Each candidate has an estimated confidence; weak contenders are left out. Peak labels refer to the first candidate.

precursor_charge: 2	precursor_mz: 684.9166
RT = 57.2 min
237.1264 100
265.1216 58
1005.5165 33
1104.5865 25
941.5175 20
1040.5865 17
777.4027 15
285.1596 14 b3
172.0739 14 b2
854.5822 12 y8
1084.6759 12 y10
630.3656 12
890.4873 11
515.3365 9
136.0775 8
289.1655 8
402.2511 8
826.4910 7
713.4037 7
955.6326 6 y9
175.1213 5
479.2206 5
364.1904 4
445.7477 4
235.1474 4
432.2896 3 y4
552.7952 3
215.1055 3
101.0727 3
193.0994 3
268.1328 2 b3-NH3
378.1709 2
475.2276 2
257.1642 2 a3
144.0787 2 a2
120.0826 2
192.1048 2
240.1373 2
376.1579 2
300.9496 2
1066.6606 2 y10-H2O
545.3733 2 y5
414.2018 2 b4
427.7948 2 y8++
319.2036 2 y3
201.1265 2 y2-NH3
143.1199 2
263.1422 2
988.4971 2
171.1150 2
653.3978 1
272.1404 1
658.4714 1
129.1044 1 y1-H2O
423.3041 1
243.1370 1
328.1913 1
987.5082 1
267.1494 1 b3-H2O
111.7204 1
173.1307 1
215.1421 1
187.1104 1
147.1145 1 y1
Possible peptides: {"NGIETPVLILTAK": "secure"}
Elemental formula: C62H109N15O19
Monoisotopic mass: 1367.8024 Da
Share of listed intensity explained: 17%
Cleavages seen: 8 of 12
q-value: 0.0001
Neutral mass: 1367.819 Da
Stretches of unproven order: N1-G2, P6-L8, T11-A12
Another precursor seems to contribute: TYVDLM[Oxidation]DLLNR [z=2] - 175.1213 = y1; 265.1216 = b2; 289.1655 = y2; 364.1904 = b3; 402.2511 = y3; 479.2206 = b4; 515.3365 = y4; 630.3656 = y5; 777.4027 = y6; 890.4873 = y7; 1005.5165 = y8; 1104.5865 = y9

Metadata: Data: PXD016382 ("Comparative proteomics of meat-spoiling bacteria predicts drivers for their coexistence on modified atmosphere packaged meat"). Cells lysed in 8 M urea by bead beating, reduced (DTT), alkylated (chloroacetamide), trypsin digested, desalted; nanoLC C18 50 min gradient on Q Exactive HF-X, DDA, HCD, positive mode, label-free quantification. Conditions of this sample: material: bacterial cells; medium: meat simulation medium; time: exponential growth phase. The digestion used trypsin. Spectra were acquired by HCD fragmentation; the instrument was Q Exactive HF-X.